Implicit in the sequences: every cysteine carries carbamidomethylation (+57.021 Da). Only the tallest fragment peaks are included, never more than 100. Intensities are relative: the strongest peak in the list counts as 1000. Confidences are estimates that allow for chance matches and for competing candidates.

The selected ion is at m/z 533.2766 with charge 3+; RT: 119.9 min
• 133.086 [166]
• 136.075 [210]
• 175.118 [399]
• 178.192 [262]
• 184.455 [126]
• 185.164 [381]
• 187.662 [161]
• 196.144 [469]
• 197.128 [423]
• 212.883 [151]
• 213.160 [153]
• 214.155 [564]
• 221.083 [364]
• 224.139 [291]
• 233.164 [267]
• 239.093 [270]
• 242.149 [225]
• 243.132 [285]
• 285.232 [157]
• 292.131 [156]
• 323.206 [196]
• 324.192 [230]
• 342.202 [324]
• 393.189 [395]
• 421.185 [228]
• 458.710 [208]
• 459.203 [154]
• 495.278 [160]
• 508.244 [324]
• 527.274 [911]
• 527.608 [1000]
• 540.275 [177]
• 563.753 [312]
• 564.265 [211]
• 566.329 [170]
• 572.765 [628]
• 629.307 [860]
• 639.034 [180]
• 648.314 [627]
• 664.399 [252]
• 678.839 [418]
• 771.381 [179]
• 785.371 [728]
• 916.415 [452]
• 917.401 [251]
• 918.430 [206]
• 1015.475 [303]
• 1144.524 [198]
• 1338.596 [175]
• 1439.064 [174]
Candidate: QLVLEVMHNLMDR (99%)
PTMs: none | Formula: C68H116N20O20S2 | Calculated mass: 1596.8116 Da | Precursor mass error: -2.3 ppm | Bond coverage: 9 of 12 | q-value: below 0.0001 | Taxon: Homo sapiens | Order not shown by the fragments: Q1-L2, N9-L10, M11-D12
Fragment assignments:
  175.12 y1+
  185.16 int(LV-CO)
  213.16 int(LV)
  214.16 a2+
  224.14 b2-H2O+
  242.15 b2+
  243.13 int(LE)
  323.21 b3-H2O+
  324.19 b3-NH3+
  342.20 int(VLE)
  393.19 y6++
  421.19 y3+
  458.71 y7++
  508.24 y8++
  527.27 precursor-H2O+++
  527.61 precursor-NH3+++
  563.75 y9-H2O++
  572.77 y9++
  629.31 y10++
  648.31 y5+
  664.40 b6-H2O+
  678.84 y11++
  785.37 y6+
  916.42 y7+
  1015.48 y8+
  1144.52 y9+

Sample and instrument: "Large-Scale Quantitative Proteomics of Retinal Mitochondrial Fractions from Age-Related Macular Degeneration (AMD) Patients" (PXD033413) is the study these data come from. Organism(s): Homo sapiens. Sample conditions: material: retinal pigment epithelium, organelle-enriched fraction; clinical group: no AMD (Minnesota Grading System stage 1). Proteins were digested with trypsin. The experiment used Orbitrap Fusion Lumos as its mass spectrometer.